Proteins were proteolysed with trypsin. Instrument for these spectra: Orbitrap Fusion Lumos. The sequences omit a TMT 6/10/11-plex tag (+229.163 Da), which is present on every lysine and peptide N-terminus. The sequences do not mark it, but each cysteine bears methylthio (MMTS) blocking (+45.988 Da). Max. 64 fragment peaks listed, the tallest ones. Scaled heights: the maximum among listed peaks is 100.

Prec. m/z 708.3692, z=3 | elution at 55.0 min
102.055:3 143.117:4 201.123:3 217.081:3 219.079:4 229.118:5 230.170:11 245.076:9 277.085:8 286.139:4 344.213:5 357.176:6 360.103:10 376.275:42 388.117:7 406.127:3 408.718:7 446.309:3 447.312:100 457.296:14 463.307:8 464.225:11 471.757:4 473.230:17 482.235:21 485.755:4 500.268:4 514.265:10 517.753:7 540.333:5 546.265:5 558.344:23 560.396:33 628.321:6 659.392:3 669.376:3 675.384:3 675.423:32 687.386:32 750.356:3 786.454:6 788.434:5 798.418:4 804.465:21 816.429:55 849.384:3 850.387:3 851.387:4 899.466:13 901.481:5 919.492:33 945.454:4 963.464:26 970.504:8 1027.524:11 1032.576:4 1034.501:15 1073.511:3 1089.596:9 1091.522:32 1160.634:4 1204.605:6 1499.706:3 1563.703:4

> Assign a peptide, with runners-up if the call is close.
NLTEEM(ox)AGLDEN(deam)IAK (prob. 99%)

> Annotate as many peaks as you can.
102.055: immonium E, 201.123: internal LD-CO, 217.081: internal DE-CO, 219.079: internal M(ox)A, 229.118: internal LD, 230.170: whole tag, 245.076: internal DE, 277.085: internal EM(ox), 286.139: internal GLD, 344.213: b1+, 357.176: internal AGLD, 360.103: internal DEN(deam), 376.275: y1+, 388.117: internal EEM(ox)-H2O, 406.127: internal EEM(ox), 447.312: y2+, 457.296: b2+, 540.333: b3-H2O+, 558.344: b3+, 560.396: y3+, 659.392: a4+, 669.376: b4-H2O+, 675.423: y4+, 687.386: b4+, 786.454: y5-H2O+, 788.434: a5+, 798.418: b5-H2O+, 804.465: y5+, 816.429: b5+, 899.466: b6-CH4SO+, 901.481: y6-H2O+, 919.492: y6+, 945.454: b6-H2O+, 963.464: b6+, 970.504: b7-CH4SO+, 1027.524: b8-CH4SO+, 1032.576: y7+, 1034.501: b7+, 1073.511: b8-H2O+, 1089.596: y8+, 1091.522: b8+, 1160.634: y9+, 1204.605: b9+, 1499.706: b12-CH4SO+, 1563.703: b12+

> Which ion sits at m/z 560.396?
What appears at m/z 560.396 is y3+, namely the last 3 residues (IAK), charge 1+.